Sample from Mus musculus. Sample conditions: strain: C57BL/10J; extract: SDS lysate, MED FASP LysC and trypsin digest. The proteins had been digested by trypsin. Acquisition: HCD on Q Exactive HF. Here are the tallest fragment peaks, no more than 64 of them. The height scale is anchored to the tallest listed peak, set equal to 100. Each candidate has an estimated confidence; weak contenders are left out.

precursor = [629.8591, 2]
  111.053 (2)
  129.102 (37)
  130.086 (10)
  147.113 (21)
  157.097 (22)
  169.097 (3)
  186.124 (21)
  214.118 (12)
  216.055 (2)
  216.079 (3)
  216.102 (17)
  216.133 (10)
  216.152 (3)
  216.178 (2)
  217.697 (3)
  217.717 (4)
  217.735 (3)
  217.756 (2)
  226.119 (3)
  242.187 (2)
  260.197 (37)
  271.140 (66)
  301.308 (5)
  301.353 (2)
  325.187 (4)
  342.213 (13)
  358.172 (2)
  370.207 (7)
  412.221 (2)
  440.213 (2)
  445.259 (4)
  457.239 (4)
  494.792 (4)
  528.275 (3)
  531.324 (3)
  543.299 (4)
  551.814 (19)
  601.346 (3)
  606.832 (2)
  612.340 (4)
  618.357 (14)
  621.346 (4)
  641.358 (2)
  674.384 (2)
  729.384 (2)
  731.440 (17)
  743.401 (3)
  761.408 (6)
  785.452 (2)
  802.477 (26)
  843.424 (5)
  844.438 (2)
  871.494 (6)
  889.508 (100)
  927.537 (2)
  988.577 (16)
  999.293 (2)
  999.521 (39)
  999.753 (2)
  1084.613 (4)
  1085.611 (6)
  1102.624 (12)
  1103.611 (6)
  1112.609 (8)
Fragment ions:
147.11,y1
260.20,y2
531.32,y4
618.36,y5
731.44,y6
802.48,y7
889.51,y8
445.26,y8²⁺
988.58,y9
494.79,y9²⁺
1102.62,y10
551.81,y10²⁺
601.35,y11²⁺
157.10,b2
271.14,b3
370.21,b4
457.24,b5
528.28,b6
641.36,b7
999.52,b10
1112.61,b11
130.09,y1-NH3
242.19,y2-H2O
785.45,y7-NH3
871.49,y8-H2O
1084.61,y10-H2O
543.30,y10-NH3²⁺
440.21,b5-NH3
129.10,a2
342.21,a4
621.35,precursor-NH3²⁺
186.12,int VN-CO
214.12,int VN
Match: GVNVSALSRDIK
Chance of being right: 99%
PTMs: none; Elemental formula: C53H95N17O18; Theoretical neutral mass: 1257.7041 Da; Mass error: -0.4 ppm; Matched intensity: 83%; Bonds covered: 10 of 11; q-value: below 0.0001; Protein: V-type proton ATPase catalytic subunit A (Atp6v1a, P50516); Protein positions: 121-132; Protein's organism: Mus musculus; Residues whose order the peaks leave open: R9-D10